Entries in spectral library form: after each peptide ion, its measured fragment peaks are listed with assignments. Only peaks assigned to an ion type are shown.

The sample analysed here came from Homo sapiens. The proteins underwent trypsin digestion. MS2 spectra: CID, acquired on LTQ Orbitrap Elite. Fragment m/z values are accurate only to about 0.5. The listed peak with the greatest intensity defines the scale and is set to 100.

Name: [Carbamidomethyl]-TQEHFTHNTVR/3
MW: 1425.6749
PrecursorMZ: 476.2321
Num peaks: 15
175.04 22 y1
287.05 9 b2
313.71 20 y5^2 or b7^3
364.16 14 y6^2
375.32 9 y3
401.38 8 b6^2
416.24 7 b3
438.18 32 y7^2
489.34 35 y4
490.46 11 y4 isotope
526.85 7 b8^2
553.28 10 b4
571.07 100 y9^2
626.45 23 y5
634.98 9 y10^2
Confidence in the match: 85%